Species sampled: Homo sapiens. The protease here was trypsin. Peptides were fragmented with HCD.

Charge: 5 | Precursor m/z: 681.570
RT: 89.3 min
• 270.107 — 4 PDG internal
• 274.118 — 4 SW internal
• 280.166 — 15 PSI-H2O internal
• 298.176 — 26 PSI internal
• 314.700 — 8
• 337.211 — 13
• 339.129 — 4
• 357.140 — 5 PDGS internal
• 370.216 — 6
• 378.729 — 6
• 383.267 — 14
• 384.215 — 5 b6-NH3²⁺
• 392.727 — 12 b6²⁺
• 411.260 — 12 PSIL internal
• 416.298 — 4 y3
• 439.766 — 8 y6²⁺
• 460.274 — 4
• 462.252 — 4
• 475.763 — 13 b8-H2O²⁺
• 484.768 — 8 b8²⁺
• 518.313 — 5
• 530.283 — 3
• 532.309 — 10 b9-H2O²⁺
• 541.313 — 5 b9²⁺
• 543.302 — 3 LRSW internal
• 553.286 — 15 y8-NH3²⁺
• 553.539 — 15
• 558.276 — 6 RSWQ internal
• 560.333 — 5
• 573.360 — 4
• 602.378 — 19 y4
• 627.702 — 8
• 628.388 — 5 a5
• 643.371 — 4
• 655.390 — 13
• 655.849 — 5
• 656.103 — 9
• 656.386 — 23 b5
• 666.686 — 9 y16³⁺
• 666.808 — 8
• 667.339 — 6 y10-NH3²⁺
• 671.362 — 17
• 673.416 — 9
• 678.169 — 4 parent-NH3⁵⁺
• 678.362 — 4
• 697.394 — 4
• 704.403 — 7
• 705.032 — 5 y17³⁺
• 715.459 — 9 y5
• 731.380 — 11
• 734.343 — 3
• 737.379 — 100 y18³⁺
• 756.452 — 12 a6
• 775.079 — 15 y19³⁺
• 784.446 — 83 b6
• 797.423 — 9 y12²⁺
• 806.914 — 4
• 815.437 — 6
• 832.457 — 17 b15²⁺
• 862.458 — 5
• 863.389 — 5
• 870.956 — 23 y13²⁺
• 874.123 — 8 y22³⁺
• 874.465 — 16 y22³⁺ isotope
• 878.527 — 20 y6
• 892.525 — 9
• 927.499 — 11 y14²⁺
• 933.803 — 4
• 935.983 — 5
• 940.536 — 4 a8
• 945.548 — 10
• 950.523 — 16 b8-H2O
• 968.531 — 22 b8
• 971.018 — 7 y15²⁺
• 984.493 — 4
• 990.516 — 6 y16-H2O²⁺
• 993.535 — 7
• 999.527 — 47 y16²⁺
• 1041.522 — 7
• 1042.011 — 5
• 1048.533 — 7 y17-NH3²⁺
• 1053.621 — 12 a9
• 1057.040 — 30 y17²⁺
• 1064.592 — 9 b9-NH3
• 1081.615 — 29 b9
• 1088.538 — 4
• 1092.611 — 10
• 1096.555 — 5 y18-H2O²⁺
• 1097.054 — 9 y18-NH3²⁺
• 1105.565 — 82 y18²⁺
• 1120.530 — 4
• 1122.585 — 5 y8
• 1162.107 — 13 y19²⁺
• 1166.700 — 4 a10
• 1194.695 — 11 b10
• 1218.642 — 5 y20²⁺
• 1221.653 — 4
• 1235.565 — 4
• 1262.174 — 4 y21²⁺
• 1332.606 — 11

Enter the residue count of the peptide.
28 amino acid residues.

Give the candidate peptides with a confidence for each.
- ILRSWQPSILPDGSIFSRVEEDYLWRIK (confidence 99%)